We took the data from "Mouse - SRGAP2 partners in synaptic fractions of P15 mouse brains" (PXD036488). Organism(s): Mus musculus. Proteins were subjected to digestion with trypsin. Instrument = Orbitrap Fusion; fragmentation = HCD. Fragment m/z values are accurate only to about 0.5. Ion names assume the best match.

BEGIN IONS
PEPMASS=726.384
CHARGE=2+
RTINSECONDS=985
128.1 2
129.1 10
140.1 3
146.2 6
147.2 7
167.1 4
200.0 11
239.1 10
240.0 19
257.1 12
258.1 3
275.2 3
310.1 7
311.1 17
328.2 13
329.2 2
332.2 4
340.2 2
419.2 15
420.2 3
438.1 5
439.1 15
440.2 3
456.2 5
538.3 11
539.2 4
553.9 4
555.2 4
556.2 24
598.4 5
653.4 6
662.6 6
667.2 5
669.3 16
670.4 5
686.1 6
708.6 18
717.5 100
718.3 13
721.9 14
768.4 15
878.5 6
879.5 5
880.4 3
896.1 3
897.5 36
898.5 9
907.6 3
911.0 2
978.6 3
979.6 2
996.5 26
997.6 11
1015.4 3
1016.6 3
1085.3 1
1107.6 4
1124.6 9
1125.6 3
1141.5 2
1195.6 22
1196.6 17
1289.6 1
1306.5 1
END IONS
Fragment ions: 147.2 [y1 +K], 275.2 [y2 +Q], 332.2 [y3 +G], 419.2 [y4 +S], 556.2 [y5 +H], 669.3 [y6 +I], 768.4 [y7 +V], 897.5 [y8 +E], 996.5 [y9 +V], 1124.6 [y10 +Q], 1195.6 [y11 +A], 598.4 [y11++], 662.6 [y12++ +Q], 328.2 [b3 +QQA], 456.2 [b4 +Q], 555.2 [b5 +V], 129.1 [y1-H2O], 978.6 [y9-H2O], 1107.6 [y10-NH3], 239.1 [b2-H2O], 240.0 [b2-NH3], 310.1 [b3-H2O], 311.1 [b3-NH3], 438.1 [b4-H2O], 439.1 [b4-NH3], 667.2 [b6-NH3], 878.5 [b8-H2O], 1015.4 [b9-H2O], 1016.6 [b9-NH3], 257.1 [b2 or y2-H2O], 538.3 [y5-H2O or b5-NH3], 717.5 [precursor-H2O++], 420.2 [y4 isotope], 440.2 [b4-NH3 isotope], 670.4 [y6 isotope], 898.5 [y8 isotope], 997.6 [y9 isotope], 1125.6 [y10 isotope], 1196.6 [y11 isotope]
Ranking:
* QQAQVEVIHSGQK (0.99)
PTMs: none; Formula: C61H102N20O21; Calculated mass: 1450.7528 Da; Share of listed intensity explained: 80%; Cleavages seen: 12 of 12; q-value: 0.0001; Observed mass: 1450.753 Da; Order not shown by the fragments: none